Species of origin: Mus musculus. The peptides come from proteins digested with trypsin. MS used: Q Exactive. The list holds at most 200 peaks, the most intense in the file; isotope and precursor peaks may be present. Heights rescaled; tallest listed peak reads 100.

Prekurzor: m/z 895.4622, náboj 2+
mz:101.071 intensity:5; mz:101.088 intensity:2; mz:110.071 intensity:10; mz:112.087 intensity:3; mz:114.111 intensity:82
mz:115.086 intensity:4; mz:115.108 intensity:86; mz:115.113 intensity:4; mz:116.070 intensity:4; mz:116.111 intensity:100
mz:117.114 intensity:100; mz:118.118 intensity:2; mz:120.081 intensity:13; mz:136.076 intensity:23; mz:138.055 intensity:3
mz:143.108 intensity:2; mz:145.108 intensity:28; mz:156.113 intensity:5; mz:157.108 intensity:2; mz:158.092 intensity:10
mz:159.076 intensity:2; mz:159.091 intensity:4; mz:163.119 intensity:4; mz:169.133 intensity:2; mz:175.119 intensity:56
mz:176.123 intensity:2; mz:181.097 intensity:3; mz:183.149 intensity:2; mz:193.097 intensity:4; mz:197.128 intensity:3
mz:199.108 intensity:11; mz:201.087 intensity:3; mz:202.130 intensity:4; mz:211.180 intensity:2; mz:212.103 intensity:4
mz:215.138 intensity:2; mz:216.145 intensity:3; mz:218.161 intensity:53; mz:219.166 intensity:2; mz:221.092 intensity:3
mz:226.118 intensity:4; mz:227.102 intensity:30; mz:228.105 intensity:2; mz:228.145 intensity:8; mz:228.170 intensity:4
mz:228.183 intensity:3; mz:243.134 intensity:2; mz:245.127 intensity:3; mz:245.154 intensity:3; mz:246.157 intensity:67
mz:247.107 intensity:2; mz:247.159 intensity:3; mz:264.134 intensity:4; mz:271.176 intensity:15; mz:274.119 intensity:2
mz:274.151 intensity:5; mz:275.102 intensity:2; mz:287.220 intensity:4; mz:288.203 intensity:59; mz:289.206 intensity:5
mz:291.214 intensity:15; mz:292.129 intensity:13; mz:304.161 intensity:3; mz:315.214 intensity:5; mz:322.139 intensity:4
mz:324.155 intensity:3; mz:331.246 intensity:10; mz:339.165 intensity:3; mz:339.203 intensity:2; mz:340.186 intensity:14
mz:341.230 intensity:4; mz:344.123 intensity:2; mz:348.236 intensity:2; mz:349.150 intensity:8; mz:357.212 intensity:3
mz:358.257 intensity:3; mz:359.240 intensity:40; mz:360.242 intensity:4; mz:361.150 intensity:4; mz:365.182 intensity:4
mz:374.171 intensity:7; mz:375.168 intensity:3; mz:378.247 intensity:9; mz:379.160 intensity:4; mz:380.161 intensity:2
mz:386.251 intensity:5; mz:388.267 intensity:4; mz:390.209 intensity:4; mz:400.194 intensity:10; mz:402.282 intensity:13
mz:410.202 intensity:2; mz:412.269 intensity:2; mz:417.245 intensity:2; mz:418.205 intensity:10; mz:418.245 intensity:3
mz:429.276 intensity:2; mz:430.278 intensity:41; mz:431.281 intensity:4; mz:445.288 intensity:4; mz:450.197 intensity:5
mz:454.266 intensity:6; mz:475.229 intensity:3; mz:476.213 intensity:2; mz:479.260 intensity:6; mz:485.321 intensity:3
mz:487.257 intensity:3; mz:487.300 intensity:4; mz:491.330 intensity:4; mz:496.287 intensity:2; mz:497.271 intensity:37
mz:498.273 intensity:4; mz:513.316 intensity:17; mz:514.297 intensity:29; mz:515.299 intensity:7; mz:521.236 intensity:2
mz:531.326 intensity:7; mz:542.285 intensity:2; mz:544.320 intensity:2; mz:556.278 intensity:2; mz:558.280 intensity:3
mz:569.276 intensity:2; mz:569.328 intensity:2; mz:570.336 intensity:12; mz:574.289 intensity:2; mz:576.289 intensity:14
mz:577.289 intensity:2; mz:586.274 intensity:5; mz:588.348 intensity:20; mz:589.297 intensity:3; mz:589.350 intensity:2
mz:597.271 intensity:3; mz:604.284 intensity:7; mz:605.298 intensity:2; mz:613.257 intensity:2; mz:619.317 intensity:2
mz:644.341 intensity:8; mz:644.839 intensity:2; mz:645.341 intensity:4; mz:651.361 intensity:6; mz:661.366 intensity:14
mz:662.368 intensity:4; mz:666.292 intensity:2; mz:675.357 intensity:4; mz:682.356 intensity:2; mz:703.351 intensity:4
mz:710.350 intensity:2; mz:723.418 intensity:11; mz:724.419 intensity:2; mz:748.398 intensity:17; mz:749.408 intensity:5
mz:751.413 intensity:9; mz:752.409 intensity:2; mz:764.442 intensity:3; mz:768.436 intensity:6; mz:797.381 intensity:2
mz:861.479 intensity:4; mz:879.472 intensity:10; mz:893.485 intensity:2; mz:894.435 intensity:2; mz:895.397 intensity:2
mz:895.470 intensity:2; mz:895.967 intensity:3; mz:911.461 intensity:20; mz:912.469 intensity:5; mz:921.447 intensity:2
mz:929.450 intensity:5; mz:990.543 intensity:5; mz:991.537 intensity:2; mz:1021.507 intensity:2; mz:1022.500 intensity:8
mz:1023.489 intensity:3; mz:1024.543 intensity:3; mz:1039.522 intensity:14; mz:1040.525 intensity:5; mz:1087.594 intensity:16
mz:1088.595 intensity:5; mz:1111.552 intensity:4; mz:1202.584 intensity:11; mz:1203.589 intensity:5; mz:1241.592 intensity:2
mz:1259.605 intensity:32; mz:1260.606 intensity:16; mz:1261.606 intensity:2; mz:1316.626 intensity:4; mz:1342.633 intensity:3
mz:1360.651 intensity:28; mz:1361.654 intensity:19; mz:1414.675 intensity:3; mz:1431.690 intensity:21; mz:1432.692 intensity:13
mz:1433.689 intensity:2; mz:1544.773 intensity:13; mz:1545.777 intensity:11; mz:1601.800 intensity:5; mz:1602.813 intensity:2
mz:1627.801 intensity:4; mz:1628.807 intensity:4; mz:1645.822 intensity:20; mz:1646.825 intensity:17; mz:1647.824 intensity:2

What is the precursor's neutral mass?
1788.910 Da, which is the difference m/z − 1.00728 multiplied by 2.

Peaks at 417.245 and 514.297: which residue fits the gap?
Spacing 97.052 -> proline (P), residue mass 97.053.

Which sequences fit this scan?
[iTRAQ4plex]-TLATGYQYSFPELR
Probability: 0.99
Next best: none

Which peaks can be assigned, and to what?
immonium Q (101.071), immonium R-NH3 (112.087), tag reporter (114.111), tag reporter (115.108), tag reporter (115.113), tag reporter (116.111), tag reporter (117.114), tag reporter isotope (118.118), immonium F (120.081), immonium Y (136.076), whole tag (145.108), y1-H2O (157.108), y1-NH3 (158.092), internal TG (159.076), y1 (175.119), y1 isotope (176.123), internal GY-CO (193.097), internal PE-CO (199.108), internal EL-CO (215.138), a1 (218.161), a1 isotope (219.166), internal GY (221.092), internal PE (227.102), internal PE isotope (228.105), internal EL (243.134), internal FP (245.127), b1 (246.157), b1 isotope (247.159), internal YQ-CO (264.134), y2-NH3 (271.176), y2 (288.203), y2 isotope (289.206), internal YQ (292.129), internal TGY (322.139), a2 (331.246), internal PEL (340.186), b2-H2O (341.230), internal GYQ (349.150), b2 (359.240), b2 isotope (360.242), internal QYS-H2O (361.150), internal FPE (374.171), internal QYS (379.160), internal QYS isotope (380.161), a3 (402.282), b3-H2O (412.269), y3 (417.245), b3 (430.278), b3 isotope (431.281), internal TGYQ (450.197), internal FPEL (487.257), y4-H2O (496.287), y4-NH3 (497.271), y4-NH3 isotope (498.273), b4-H2O (513.316), y4 (514.297), y4 isotope (515.299), b4 (531.326), b5-H2O (570.336), b5 (588.348), b5 isotope (589.350), y5-NH3 (644.341), y5-NH3 isotope (645.341), y5 (661.366), y5 isotope (662.368), a6 (723.418), a6 isotope (724.419), y6 (748.398), y6 isotope (749.408), b6 (751.413), b7 (879.472), precursor 2+ (895.470), precursor 2+ isotope (895.967), y7 (911.461), y7 isotope (912.469), y8-H2O (1021.507), y8-NH3 (1022.500), y8 (1039.522), y8 isotope (1040.525), b9-H2O (1111.552), y9 (1202.584), y9 isotope (1203.589), y10-H2O (1241.592), y10 (1259.605), y10 isotope (1260.606), y10 2nd isotope (1261.606), y11-H2O (1342.633), y11 (1360.651), y11 isotope (1361.654), y12-NH3 (1414.675), y12 (1431.690), y12 isotope (1432.692), y12 2nd isotope (1433.689), y13 (1544.773), y13 isotope (1545.777)

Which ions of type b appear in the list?
b1, b2, b3, b4, b5, b6 and b7.

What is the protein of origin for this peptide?
Epimerase family protein SDR39U1 (Sdr39u1, Q5M8N4), residues 272 to 285.

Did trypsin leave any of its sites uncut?
Missed cleavages: none.

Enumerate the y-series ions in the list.
y1, y2, y3, y4, y5, y6, y7, y8, y9, y10, y11, y12 and y13.